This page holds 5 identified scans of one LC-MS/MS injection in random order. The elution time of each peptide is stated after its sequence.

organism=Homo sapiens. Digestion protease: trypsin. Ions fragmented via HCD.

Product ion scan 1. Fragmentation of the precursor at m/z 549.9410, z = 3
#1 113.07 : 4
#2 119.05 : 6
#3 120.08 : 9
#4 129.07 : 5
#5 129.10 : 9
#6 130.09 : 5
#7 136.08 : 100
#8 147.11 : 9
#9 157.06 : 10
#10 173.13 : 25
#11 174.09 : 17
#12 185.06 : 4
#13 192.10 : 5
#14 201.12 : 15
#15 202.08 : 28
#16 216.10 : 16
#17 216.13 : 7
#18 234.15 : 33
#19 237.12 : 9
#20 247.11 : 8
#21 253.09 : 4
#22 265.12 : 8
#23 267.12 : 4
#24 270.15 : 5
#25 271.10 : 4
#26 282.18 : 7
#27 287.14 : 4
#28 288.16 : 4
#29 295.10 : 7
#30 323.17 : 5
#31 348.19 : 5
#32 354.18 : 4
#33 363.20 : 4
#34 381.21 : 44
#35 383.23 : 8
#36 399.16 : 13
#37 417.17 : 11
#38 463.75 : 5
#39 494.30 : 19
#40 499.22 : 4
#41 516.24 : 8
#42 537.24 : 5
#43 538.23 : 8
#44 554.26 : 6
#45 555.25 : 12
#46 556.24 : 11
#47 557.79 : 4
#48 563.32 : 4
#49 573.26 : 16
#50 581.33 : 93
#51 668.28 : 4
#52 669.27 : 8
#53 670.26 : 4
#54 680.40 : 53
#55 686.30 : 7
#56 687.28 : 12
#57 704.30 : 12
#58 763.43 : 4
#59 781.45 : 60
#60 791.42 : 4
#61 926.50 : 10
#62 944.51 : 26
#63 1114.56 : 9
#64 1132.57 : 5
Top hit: NSSQVGMYTVSLFSK, probability 99%
Marked peaks:
#1 113.07 : 4 [unassigned]
#2 119.05 : 6 [unassigned]
#3 120.08 : 9 [immonium F]
#4 129.07 : 5 [unassigned]
#5 129.10 : 9 [y1-H2O]
#6 130.09 : 5 [y1-NH3]
#7 136.08 : 100 [immonium Y]
#8 147.11 : 9 [y1]
#9 157.06 : 10 [unassigned]
#10 173.13 : 25 [int TV-CO]
#11 174.09 : 17 [a2]
#12 185.06 : 4 [b2-NH3]
#13 192.10 : 5 [unassigned]
#14 201.12 : 15 [int TV]
#15 202.08 : 28 [b2]
#16 216.10 : 16 [int SQ]
#17 216.13 : 7 [y2-H2O]
#18 234.15 : 33 [y2]
#19 237.12 : 9 [int YT-CO]
#20 247.11 : 8 [int YT-H2O]
#21 253.09 : 4 [unassigned]
#22 265.12 : 8 [int YT]
#23 267.12 : 4 [unassigned]
#24 270.15 : 5 [unassigned]
#25 271.10 : 4 [b3-H2O]
#26 282.18 : 7 [unassigned]
#27 287.14 : 4 [unassigned]
#28 288.16 : 4 [unassigned]
#29 295.10 : 7 [unassigned]
#30 323.17 : 5 [unassigned]
#31 348.19 : 5 [int SLF]
#32 354.18 : 4 [unassigned]
#33 363.20 : 4 [y3-H2O]
#34 381.21 : 44 [y3]
#35 383.23 : 8 [unassigned]
#36 399.16 : 13 [b4-H2O]
#37 417.17 : 11 [b4]
#38 463.75 : 5 [y8-H2O 2+]
#39 494.30 : 19 [y4]
#40 499.22 : 4 [b5-NH3]
#41 516.24 : 8 [b5]
#42 537.24 : 5 [unassigned]
#43 538.23 : 8 [unassigned]
#44 554.26 : 6 [unassigned]
#45 555.25 : 12 [b6-H2O]
#46 556.24 : 11 [b6-NH3]
#47 557.79 : 4 [y10-H2O 2+]
#48 563.32 : 4 [y5-H2O]
#49 573.26 : 16 [b6]
#50 581.33 : 93 [y5]
#51 668.28 : 4 [unassigned]
#52 669.27 : 8 [unassigned]
#53 670.26 : 4 [unassigned]
#54 680.40 : 53 [y6]
#55 686.30 : 7 [b7-H2O]
#56 687.28 : 12 [b7-NH3]
#57 704.30 : 12 [b7]
#58 763.43 : 4 [y7-H2O]
#59 781.45 : 60 [y7]
#60 791.42 : 4 [unassigned]
#61 926.50 : 10 [y8-H2O]
#62 944.51 : 26 [y8]
#63 1114.56 : 9 [y10-H2O]
#64 1132.57 : 5 [y10]
Elution time: 49.0 minutes

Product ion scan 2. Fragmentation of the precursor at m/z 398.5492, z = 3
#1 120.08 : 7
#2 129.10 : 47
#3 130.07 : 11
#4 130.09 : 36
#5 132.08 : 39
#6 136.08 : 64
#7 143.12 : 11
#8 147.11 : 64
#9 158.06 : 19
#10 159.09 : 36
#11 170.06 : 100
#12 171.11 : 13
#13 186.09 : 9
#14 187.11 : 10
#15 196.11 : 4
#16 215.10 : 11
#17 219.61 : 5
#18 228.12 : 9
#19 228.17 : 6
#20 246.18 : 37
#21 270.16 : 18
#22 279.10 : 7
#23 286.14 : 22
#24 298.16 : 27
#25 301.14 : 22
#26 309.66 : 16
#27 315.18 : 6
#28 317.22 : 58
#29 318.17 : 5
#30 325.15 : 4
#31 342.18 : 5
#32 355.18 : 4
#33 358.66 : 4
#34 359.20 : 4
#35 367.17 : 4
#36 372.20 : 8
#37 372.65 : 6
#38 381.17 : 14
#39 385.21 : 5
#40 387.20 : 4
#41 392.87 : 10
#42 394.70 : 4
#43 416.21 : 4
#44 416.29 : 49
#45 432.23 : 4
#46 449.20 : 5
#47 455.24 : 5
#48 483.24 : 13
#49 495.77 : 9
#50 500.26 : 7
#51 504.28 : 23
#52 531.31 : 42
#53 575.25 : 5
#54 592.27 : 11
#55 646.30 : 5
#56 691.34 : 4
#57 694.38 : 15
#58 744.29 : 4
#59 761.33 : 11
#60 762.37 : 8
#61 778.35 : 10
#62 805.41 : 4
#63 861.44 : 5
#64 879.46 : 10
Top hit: WKGQYDVAVK, probability 99%
Marked peaks:
#1 120.08 : 7 [unassigned]
#2 129.10 : 47 [y1-H2O]
#3 130.07 : 11 [unassigned]
#4 130.09 : 36 [y1-NH3]
#5 132.08 : 39 [unassigned]
#6 136.08 : 64 [immonium Y]
#7 143.12 : 11 [int VA-CO]
#8 147.11 : 64 [y1]
#9 158.06 : 19 [unassigned]
#10 159.09 : 36 [immonium W]
#11 170.06 : 100 [unassigned]
#12 171.11 : 13 [int VA]
#13 186.09 : 9 [int GQ]
#14 187.11 : 10 [int DV-CO]
#15 196.11 : 4 [unassigned]
#16 215.10 : 11 [int DV]
#17 219.61 : 5 [unassigned]
#18 228.12 : 9 [unassigned]
#19 228.17 : 6 [y2-H2O]
#20 246.18 : 37 [y2]
#21 270.16 : 18 [unassigned]
#22 279.10 : 7 [int YD]
#23 286.14 : 22 [int DVA]
#24 298.16 : 27 [b2-NH3]
#25 301.14 : 22 [unassigned]
#26 309.66 : 16 [unassigned]
#27 315.18 : 6 [b2]
#28 317.22 : 58 [y3]
#29 318.17 : 5 [unassigned]
#30 325.15 : 4 [unassigned]
#31 342.18 : 5 [unassigned]
#32 355.18 : 4 [b3-NH3]
#33 358.66 : 4 [unassigned]
#34 359.20 : 4 [unassigned]
#35 367.17 : 4 [unassigned]
#36 372.20 : 8 [b3]
#37 372.65 : 6 [unassigned]
#38 381.17 : 14 [b6-NH3 2+]
#39 385.21 : 5 [int DVAV]
#40 387.20 : 4 [unassigned]
#41 392.87 : 10 [precursor-NH3 3+]
#42 394.70 : 4 [unassigned]
#43 416.21 : 4 [unassigned]
#44 416.29 : 49 [y4]
#45 432.23 : 4 [unassigned]
#46 449.20 : 5 [int YDVA]
#47 455.24 : 5 [unassigned]
#48 483.24 : 13 [b4-NH3]
#49 495.77 : 9 [y9-NH3 2+]
#50 500.26 : 7 [b4]
#51 504.28 : 23 [y9 2+]
#52 531.31 : 42 [y5]
#53 575.25 : 5 [unassigned]
#54 592.27 : 11 [unassigned]
#55 646.30 : 5 [b5-NH3]
#56 691.34 : 4 [unassigned]
#57 694.38 : 15 [y6]
#58 744.29 : 4 [unassigned]
#59 761.33 : 11 [b6-NH3]
#60 762.37 : 8 [unassigned]
#61 778.35 : 10 [b6]
#62 805.41 : 4 [y7-NH3]
#63 861.44 : 5 [y8-H2O]
#64 879.46 : 10 [y8]
Elution time: 32.9 minutes

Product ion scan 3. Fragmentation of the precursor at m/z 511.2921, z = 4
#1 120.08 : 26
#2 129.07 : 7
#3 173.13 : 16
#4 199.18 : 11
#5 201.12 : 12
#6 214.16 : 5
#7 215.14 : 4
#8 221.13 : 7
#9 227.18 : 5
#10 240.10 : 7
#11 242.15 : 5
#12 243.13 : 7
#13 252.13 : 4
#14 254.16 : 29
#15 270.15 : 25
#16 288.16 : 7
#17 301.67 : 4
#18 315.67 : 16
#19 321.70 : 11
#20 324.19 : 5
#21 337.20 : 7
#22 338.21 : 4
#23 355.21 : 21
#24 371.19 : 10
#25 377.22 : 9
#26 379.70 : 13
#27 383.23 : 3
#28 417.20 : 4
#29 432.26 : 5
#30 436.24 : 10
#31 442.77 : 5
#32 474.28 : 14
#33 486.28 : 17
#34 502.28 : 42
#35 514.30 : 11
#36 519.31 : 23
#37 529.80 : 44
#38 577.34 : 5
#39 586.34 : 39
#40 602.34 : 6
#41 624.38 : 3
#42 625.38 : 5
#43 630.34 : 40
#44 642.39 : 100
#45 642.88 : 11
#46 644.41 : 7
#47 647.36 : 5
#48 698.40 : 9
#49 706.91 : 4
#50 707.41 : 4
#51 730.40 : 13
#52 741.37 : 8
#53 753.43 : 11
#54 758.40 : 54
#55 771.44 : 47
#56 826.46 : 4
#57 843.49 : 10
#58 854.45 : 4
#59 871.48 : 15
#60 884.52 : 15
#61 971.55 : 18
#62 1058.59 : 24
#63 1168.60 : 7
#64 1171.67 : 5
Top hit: RPTFQQLLSSIEPLREK, probability 99%
Marked peaks:
#1 120.08 : 26 [immonium F]
#2 129.07 : 7 [unassigned]
#3 173.13 : 16 [int LS-CO]
#4 199.18 : 11 [int LL-CO]
#5 201.12 : 12 [int LS]
#6 214.16 : 5 [int QL-CO]
#7 215.14 : 4 [int IE-CO]
#8 221.13 : 7 [unassigned]
#9 227.18 : 5 [int LL]
#10 240.10 : 7 [unassigned]
#11 242.15 : 5 [int QL]
#12 243.13 : 7 [int IE]
#13 252.13 : 4 [unassigned]
#14 254.16 : 29 [b2]
#15 270.15 : 25 [int LSS-H2O]
#16 288.16 : 7 [int LSS]
#17 301.67 : 4 [unassigned]
#18 315.67 : 16 [b5 2+]
#19 321.70 : 11 [y5 2+]
#20 324.19 : 5 [unassigned]
#21 337.20 : 7 [b3-H2O]
#22 338.21 : 4 [unassigned]
#23 355.21 : 21 [b3]
#24 371.19 : 10 [b6-NH3 2+]
#25 377.22 : 9 [y6-H2O 2+]
#26 379.70 : 13 [b6 2+]
#27 383.23 : 3 [unassigned]
#28 417.20 : 4 [int SSIE]
#29 432.26 : 5 [y3]
#30 436.24 : 10 [b7 2+]
#31 442.77 : 5 [y7 2+]
#32 474.28 : 14 [a4]
#33 486.28 : 17 [y8 2+]
#34 502.28 : 42 [b4]
#35 514.30 : 11 [y13 3+]
#36 519.31 : 23 [unassigned]
#37 529.80 : 44 [y9 2+]
#38 577.34 : 5 [y10-H2O 2+]
#39 586.34 : 39 [y10 2+]
#40 602.34 : 6 [a5]
#41 624.38 : 3 [y5-H2O]
#42 625.38 : 5 [unassigned]
#43 630.34 : 40 [b5]
#44 642.39 : 100 [y5]
#45 642.88 : 11 [y11 2+]
#46 644.41 : 7 [unassigned]
#47 647.36 : 5 [unassigned]
#48 698.40 : 9 [y12-NH3 2+]
#49 706.91 : 4 [y12 2+]
#50 707.41 : 4 [y12 2+ 13C]
#51 730.40 : 13 [a6]
#52 741.37 : 8 [b6-NH3]
#53 753.43 : 11 [y6-H2O]
#54 758.40 : 54 [b6]
#55 771.44 : 47 [y6]
#56 826.46 : 4 [unassigned]
#57 843.49 : 10 [a7]
#58 854.45 : 4 [b7-NH3]
#59 871.48 : 15 [b7]
#60 884.52 : 15 [y7]
#61 971.55 : 18 [y8]
#62 1058.59 : 24 [y9]
#63 1168.60 : 7 [unassigned]
#64 1171.67 : 5 [y10]
Elution time: 52.5 minutes

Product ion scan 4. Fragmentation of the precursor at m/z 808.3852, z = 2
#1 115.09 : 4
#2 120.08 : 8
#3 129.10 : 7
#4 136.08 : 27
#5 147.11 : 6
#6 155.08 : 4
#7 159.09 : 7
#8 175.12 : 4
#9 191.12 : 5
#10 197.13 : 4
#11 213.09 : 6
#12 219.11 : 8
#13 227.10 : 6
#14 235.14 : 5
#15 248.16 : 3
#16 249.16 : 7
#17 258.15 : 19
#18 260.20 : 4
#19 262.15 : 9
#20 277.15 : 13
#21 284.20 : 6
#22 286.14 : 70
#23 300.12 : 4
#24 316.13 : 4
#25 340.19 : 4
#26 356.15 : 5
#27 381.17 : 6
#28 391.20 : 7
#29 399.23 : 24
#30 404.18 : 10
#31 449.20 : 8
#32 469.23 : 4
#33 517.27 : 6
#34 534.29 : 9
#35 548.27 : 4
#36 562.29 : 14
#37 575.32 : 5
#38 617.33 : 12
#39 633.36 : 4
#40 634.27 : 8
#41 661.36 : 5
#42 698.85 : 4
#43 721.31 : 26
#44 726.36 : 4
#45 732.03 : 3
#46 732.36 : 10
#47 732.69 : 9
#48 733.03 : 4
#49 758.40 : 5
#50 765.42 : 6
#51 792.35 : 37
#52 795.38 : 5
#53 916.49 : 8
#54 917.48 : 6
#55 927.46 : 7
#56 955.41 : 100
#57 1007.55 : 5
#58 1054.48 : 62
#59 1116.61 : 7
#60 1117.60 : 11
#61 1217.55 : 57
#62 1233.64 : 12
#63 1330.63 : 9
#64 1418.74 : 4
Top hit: DGLLYVYASNEESR, probability 99%
Marked peaks:
#1 115.09 : 4 [unassigned]
#2 120.08 : 8 [unassigned]
#3 129.10 : 7 [unassigned]
#4 136.08 : 27 [immonium Y]
#5 147.11 : 6 [unassigned]
#6 155.08 : 4 [unassigned]
#7 159.09 : 7 [unassigned]
#8 175.12 : 4 [y1]
#9 191.12 : 5 [unassigned]
#10 197.13 : 4 [unassigned]
#11 213.09 : 6 [unassigned]
#12 219.11 : 8 [unassigned]
#13 227.10 : 6 [unassigned]
#14 235.14 : 5 [unassigned]
#15 248.16 : 3 [unassigned]
#16 249.16 : 7 [int LY-CO]
#17 258.15 : 19 [a3]
#18 260.20 : 4 [unassigned]
#19 262.15 : 9 [y2]
#20 277.15 : 13 [int LY]
#21 284.20 : 6 [int GLL]
#22 286.14 : 70 [b3]
#23 300.12 : 4 [unassigned]
#24 316.13 : 4 [unassigned]
#25 340.19 : 4 [unassigned]
#26 356.15 : 5 [unassigned]
#27 381.17 : 6 [unassigned]
#28 391.20 : 7 [y3]
#29 399.23 : 24 [b4]
#30 404.18 : 10 [unassigned]
#31 449.20 : 8 [unassigned]
#32 469.23 : 4 [unassigned]
#33 517.27 : 6 [unassigned]
#34 534.29 : 9 [a5]
#35 548.27 : 4 [unassigned]
#36 562.29 : 14 [b5]
#37 575.32 : 5 [unassigned]
#38 617.33 : 12 [unassigned]
#39 633.36 : 4 [a6]
#40 634.27 : 8 [y5]
#41 661.36 : 5 [b6]
#42 698.85 : 4 [unassigned]
#43 721.31 : 26 [y6]
#44 726.36 : 4 [unassigned]
#45 732.03 : 3 [unassigned]
#46 732.36 : 10 [unassigned]
#47 732.69 : 9 [unassigned]
#48 733.03 : 4 [unassigned]
#49 758.40 : 5 [unassigned]
#50 765.42 : 6 [unassigned]
#51 792.35 : 37 [y7]
#52 795.38 : 5 [unassigned]
#53 916.49 : 8 [unassigned]
#54 917.48 : 6 [unassigned]
#55 927.46 : 7 [unassigned]
#56 955.41 : 100 [y8]
#57 1007.55 : 5 [unassigned]
#58 1054.48 : 62 [y9]
#59 1116.61 : 7 [unassigned]
#60 1117.60 : 11 [unassigned]
#61 1217.55 : 57 [y10]
#62 1233.64 : 12 [unassigned]
#63 1330.63 : 9 [y11]
#64 1418.74 : 4 [unassigned]
Elution time: 55.1 minutes

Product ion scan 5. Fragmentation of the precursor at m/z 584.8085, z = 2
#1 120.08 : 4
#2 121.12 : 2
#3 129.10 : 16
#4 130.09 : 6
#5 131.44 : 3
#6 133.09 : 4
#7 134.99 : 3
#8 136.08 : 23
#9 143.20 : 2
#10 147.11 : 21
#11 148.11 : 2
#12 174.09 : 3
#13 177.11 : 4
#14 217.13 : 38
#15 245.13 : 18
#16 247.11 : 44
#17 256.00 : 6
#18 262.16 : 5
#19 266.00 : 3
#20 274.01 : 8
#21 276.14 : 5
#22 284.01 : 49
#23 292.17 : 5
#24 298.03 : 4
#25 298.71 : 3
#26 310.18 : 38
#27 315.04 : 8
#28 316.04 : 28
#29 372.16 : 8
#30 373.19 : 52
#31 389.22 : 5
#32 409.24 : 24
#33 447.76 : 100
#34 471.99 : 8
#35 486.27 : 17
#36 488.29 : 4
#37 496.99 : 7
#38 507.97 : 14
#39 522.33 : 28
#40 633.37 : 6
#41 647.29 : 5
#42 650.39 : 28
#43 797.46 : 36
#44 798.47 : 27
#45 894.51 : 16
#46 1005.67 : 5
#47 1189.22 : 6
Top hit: (-17.03)-QYPFQIVYK, probability 99%
Marked peaks:
#1 120.08 : 4 [immonium F]
#2 121.12 : 2 [unassigned]
#3 129.10 : 16 [y1-H2O]
#4 130.09 : 6 [y1-NH3]
#5 131.44 : 3 [unassigned]
#6 133.09 : 4 [unassigned]
#7 134.99 : 3 [unassigned]
#8 136.08 : 23 [immonium Y]
#9 143.20 : 2 [unassigned]
#10 147.11 : 21 [y1]
#11 148.11 : 2 [unassigned]
#12 174.09 : 3 [unassigned]
#13 177.11 : 4 [unassigned]
#14 217.13 : 38 [int PF-CO]
#15 245.13 : 18 [int PF]
#16 247.11 : 44 [a2]
#17 256.00 : 6 [unassigned]
#18 262.16 : 5 [unassigned]
#19 266.00 : 3 [unassigned]
#20 274.01 : 8 [unassigned]
#21 276.14 : 5 [int FQ]
#22 284.01 : 49 [unassigned]
#23 292.17 : 5 [y2-H2O]
#24 298.03 : 4 [unassigned]
#25 298.71 : 3 [unassigned]
#26 310.18 : 38 [y2]
#27 315.04 : 8 [unassigned]
#28 316.04 : 28 [unassigned]
#29 372.16 : 8 [b3]
#30 373.19 : 52 [int PFQ]
#31 389.22 : 5 [int FQI]
#32 409.24 : 24 [y3]
#33 447.76 : 100 [y7 2+]
#34 471.99 : 8 [unassigned]
#35 486.27 : 17 [int PFQI]
#36 488.29 : 4 [int FQIV]
#37 496.99 : 7 [unassigned]
#38 507.97 : 14 [unassigned]
#39 522.33 : 28 [y4]
#40 633.37 : 6 [y5-NH3]
#41 647.29 : 5 [b5]
#42 650.39 : 28 [y5]
#43 797.46 : 36 [y6]
#44 798.47 : 27 [unassigned]
#45 894.51 : 16 [y7]
#46 1005.67 : 5 [unassigned]
#47 1189.22 : 6 [unassigned]
Elution time: 61.0 minutes